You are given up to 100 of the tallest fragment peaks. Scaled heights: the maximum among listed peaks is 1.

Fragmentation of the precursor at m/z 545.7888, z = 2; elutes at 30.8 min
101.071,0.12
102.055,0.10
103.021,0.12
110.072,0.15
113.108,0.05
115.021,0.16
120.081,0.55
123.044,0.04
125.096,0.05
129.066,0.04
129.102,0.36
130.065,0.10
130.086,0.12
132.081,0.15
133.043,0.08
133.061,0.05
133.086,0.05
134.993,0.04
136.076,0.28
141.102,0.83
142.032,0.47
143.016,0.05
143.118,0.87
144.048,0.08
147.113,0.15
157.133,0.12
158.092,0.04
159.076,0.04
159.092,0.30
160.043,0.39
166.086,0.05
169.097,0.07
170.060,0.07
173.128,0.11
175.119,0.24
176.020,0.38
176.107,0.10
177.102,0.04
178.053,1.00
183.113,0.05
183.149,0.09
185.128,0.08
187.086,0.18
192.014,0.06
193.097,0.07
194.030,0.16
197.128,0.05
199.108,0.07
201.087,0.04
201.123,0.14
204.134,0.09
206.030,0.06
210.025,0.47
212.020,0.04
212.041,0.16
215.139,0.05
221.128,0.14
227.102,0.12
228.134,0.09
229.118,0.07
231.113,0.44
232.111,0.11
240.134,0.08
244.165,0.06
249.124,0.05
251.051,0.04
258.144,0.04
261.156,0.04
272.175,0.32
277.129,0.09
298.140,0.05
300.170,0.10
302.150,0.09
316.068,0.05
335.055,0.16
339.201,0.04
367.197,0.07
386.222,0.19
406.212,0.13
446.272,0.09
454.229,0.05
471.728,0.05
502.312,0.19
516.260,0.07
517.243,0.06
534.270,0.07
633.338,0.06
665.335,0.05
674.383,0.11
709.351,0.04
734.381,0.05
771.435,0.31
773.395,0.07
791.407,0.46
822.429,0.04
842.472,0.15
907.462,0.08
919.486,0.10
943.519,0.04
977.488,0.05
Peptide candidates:
1) LWGTVQC(+57.02)VK	90%
Calculated monoisotopic mass: 1089.5641 Da
Precursor mass error: -1.0 ppm
Intensity explained: 18%
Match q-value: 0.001
Protein match: Uncharacterized protein (BOX15_Mlig004404g1, A0A267FDT6)
Neutral mass: 1089.563 Da
Residues the ladder does not order: C7-V8
Fragment annotation:
Q immonium: 101.071
y1-H2O+: 129.102
y1-NH3+: 130.086
C(cam) immonium: 133.043
y1+: 147.113
W immonium: 159.092
a2+: 272.175
b2+: 300.170
y3+: 406.212
y4-H2O+: 516.260
y4-NH3+: 517.243
y4+: 534.270
y5+: 633.338
y6+: 734.381
y7-H2O+: 773.395
y7+: 791.407
y8+: 977.488
Looks chimeric with: FTAPEVTAVR, charge 2, m/z 545.80; its peaks: y1+ 175.119, b2+ 249.124, y4+ 446.272, y6+ 674.383, y7+ 771.435, y8+ 842.472, y9+ 943.519

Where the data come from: The sample under study is from Macrostomum lignano. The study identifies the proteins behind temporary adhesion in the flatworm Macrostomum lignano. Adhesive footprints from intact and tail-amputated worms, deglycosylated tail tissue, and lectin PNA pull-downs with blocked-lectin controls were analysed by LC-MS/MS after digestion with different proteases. Conditions of this sample: strain: DV1; material: adhesive footprints. Digested with trypsin. Spectra were acquired by HCD fragmentation; the instrument was Q Exactive.